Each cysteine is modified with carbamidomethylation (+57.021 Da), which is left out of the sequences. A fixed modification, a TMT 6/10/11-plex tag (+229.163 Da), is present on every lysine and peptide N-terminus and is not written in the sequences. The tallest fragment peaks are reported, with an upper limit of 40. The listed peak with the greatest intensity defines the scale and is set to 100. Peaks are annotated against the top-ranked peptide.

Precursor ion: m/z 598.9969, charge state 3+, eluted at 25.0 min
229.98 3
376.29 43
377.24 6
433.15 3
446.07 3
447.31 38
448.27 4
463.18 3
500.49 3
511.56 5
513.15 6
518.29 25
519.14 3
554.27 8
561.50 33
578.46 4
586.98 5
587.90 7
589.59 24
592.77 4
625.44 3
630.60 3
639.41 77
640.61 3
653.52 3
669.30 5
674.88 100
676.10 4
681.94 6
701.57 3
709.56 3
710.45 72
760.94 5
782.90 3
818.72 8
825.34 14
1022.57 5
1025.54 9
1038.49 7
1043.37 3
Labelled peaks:
376.29,y1
447.31,y2
518.29,y3
589.59,y4
1025.54,y8
669.30,b3
1043.37,b7
639.41,b9^2
674.88,b10^2
710.45,b11^2
377.24,y1 13C
448.27,y2 13C
519.14,y3 13C
Suggested sequence: YYITADSYAAAK (99%)
Molecular formula: C78[13C]8H129N15[15N]2O24
Bonds covered: 7 of 11
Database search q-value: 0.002
Measured neutral mass: 1793.969 Da
Cleavage: one end was not made by the enzyme

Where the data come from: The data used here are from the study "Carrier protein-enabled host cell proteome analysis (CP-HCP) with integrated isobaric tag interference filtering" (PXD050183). Taxon: Escherichia coli. Experimental condition: strain: DH5-alpha; material: cell lysate digest; medium: LB broth. The proteins underwent trypsin digestion. Run on Orbitrap Fusion, fragmented with CID. Expect fragment mass errors of up to 0.5 m/z.